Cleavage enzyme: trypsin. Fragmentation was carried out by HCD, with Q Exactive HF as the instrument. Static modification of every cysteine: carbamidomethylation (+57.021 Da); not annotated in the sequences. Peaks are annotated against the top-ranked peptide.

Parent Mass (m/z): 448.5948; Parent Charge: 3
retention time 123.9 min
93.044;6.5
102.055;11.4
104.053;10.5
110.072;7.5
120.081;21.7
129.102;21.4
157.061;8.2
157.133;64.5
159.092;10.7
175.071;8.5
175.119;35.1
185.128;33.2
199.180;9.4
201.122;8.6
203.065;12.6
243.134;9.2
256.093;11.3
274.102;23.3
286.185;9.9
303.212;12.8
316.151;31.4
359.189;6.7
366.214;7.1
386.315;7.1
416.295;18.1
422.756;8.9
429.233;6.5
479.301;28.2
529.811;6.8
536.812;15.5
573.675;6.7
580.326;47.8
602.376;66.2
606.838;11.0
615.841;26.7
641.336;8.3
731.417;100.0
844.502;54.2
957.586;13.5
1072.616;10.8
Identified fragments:
y2	303.21
y3	416.30
y4	602.38
y5	731.42
y5 2+	366.21
y6	844.50
y6 2+	422.76
y7	957.59
y7 2+	479.30
y8	1072.62
y8 2+	536.81
y9 2+	580.33
y10 2+	615.84
b2	185.13
y1-H2O	129.10
y2-NH3	286.19
y10-H2O 2+	606.84
a2	157.13
SD-CO internal	175.07
SD internal	203.07
LE internal	243.13
ASD-H2O internal	256.09
ASD internal	274.10
SDL internal	316.15
SDLL internal	429.23
E immonium	102.06
W immonium	159.09
First choice: LASDLLEWIRK (almost certain)
Error: +1.3 ppm
Matched intensity: 82%
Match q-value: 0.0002
Precursor neutral mass: 1342.763 Da
Order not shown by the fragments: R10-K11